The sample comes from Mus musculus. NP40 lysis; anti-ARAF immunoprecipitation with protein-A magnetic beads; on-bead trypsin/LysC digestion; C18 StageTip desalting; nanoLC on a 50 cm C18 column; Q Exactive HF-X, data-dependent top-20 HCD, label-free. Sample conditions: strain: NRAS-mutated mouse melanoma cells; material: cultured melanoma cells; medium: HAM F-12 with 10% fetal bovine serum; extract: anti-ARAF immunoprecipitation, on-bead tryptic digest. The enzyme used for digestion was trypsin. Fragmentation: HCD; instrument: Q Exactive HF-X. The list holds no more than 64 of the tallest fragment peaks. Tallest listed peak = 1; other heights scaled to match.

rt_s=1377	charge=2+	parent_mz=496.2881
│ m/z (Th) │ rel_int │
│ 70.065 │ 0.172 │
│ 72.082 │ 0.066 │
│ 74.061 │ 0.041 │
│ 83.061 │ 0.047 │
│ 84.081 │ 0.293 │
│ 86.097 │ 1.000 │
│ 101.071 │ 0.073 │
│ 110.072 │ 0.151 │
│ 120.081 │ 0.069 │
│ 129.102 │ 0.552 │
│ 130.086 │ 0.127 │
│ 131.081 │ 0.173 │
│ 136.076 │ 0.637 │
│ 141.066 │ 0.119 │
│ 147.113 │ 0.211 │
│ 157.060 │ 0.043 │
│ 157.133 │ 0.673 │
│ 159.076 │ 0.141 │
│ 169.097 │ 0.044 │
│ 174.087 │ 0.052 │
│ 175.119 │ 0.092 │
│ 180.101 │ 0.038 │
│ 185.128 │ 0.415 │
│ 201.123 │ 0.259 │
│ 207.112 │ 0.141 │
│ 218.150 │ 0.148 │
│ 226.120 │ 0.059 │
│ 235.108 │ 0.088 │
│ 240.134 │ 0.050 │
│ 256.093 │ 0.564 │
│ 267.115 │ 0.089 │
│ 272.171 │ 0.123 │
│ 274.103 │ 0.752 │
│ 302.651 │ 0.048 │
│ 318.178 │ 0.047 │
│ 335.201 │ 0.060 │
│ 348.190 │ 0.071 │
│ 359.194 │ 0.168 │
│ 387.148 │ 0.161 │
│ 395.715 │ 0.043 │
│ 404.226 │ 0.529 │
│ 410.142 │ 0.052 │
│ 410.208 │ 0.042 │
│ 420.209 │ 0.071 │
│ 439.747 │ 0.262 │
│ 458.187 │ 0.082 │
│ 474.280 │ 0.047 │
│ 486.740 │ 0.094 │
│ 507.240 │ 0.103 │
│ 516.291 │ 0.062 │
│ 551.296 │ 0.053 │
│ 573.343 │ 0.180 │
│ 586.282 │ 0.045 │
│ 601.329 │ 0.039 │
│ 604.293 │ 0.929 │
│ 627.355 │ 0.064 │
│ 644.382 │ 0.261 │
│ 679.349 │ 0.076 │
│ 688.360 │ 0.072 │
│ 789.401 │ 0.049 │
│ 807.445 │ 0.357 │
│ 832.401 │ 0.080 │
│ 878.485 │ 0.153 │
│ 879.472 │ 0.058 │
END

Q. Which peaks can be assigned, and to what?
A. y1 +K 147.113; y3 +GN 318.178; y4 +R 474.280; y5 +V 573.343; y6 +A 644.382; y7 +Y 807.445; y7++ 404.226; y8 +A 878.485; y8++ 439.747; b2 +LA 185.128; b3 +Y 348.190; y1-H2O 129.102; y1-NH3 130.086; y6-NH3 627.355; y7-NH3++ 395.715; a2 157.133; internal AY-CO 207.112; internal AY 235.108; imm. V 72.082; imm. K-NH3 84.081; imm. L/I 86.097; imm. Y 136.076

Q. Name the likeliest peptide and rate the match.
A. LAYAVRGNK
Match probability: 99%

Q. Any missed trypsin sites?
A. 1; cleavage was missed after R6.

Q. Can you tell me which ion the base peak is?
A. The annotation at m/z 86.097 is imm. L/I, which stands for the immonium ion of leucine or isoleucine.

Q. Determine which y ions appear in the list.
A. y1, y3, y4, y5, y6, y7 and y8.

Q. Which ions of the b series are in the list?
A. b2 and b3.